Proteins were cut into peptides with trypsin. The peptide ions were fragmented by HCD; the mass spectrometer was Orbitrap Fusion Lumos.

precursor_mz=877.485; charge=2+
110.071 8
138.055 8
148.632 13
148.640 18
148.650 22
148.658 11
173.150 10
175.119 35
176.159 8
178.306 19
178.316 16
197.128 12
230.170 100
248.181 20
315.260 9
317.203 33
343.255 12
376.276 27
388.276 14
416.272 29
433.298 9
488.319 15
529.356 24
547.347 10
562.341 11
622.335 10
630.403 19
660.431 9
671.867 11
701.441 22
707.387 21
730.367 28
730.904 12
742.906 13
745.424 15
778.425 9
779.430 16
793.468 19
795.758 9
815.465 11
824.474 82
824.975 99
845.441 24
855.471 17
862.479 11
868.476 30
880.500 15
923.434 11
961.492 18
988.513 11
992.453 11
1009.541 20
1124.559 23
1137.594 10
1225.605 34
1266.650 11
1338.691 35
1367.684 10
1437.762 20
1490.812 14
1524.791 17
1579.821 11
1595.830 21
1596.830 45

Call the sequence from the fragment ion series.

Precursor neutral mass is 1752.955 Da (m/z 877.485, charge state 2+).

y series, reading in from the C-terminus, initial value water plus a proton (19.018):
y1 175.119: +156.101 = R
y(n) 488.319: +313.200 = a gap (residues unknown)
y(n) 745.424: +257.105 = possibly A + W, or E + Q (order not shown)
y(n) 961.492: +216.068 = possibly D + T, or E + S (order not shown)
y(n) 1124.559: +163.067 = Y
y(n) 1225.605: +101.046 = T
y(n) 1338.691: +113.086 = L/I
y(n) 1437.762: +99.071 = V
Last y ion to MH+: 316.20 = S with the terminal +229.16

b-ion ladder, read starting at the N-terminus, from a single proton (1.007):
b1 317.203: +316.196 = S with the terminal +229.16
b2 416.272: +99.069 = V
b3 529.356: +113.084 = L/I
b4 630.403: +101.047 = T
b5 793.468: +163.065 = Y
b6 880.500: +87.032 = S
b7 1009.541: +129.041 = E
b8 1137.594: +128.053 = Q
b9 1266.650: +129.056 = E
b10 1367.684: +101.034 = T
Gap from the last b ion to MH+ - H2O: 368.27 = a gap (residues unknown)

Across the two ladders, b 1367.684 to the complement of y 175.119: 212.17 = possibly L/I + V (order not shown)

These singly charged ions give only part of the sequence: [TMT6plex]-SVLTYSEQET<212.17>R. L stands for leucine or isoleucine, which have the same mass.

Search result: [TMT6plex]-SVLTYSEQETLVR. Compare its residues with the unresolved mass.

212.17 = LV (calculated 212.152)
Whole peptide: calculated 1752.946 Da, measured 1752.955.

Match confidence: near certain
Peak annotations: 175.119 is y1 | 230.170 is cleaved tag | 317.203 is b1 | 388.276 is a2 | 416.272 is b2 | 488.319 is y4 | 529.356 is b3 | 630.403 is b4 | 745.424 is y6 | 793.468 is b5 | 862.479 is b6-H2O | 868.476 is parent-H2O++ | 880.500 is b6 | 961.492 is y8 | 1009.541 is b7 | 1124.559 is y9 | 1137.594 is b8 | 1225.605 is y10 | 1266.650 is b9 | 1338.691 is y11 | 1367.684 is b10 | 1437.762 is y12